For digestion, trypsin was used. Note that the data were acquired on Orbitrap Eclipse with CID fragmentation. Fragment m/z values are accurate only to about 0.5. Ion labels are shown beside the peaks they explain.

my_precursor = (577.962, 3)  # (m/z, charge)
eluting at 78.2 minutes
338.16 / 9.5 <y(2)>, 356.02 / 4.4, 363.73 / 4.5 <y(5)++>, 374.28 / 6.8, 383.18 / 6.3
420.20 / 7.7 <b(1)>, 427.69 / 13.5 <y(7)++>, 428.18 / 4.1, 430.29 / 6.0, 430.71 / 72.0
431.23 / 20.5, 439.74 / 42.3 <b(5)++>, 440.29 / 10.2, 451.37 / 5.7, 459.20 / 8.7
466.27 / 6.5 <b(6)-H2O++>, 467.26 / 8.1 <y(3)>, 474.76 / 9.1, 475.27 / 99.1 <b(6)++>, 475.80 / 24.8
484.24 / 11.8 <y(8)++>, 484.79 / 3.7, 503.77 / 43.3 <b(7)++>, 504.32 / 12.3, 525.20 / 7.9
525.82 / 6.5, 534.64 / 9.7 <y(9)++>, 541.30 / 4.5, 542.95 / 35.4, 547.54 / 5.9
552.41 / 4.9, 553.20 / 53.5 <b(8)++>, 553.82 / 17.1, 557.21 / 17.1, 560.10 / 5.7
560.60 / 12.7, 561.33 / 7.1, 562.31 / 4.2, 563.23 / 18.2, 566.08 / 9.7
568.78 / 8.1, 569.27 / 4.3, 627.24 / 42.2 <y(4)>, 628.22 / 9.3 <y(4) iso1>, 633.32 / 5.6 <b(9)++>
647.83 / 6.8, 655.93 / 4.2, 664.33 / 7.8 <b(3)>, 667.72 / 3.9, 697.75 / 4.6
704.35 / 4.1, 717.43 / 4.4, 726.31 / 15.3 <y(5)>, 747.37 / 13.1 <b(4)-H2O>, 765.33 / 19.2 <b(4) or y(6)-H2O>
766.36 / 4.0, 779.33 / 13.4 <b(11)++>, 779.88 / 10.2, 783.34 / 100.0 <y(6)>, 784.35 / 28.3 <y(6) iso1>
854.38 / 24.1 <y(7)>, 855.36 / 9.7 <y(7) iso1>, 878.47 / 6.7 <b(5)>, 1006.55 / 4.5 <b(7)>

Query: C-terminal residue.
Arginine (R).

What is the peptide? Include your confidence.
(+304.21)-DPFTIAGVC(+57.02)EYR
Probability correct: 99%

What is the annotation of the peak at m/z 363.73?
m/z 363.73 = y(5)++; the last 5 residues (VCEYR), charge 2+.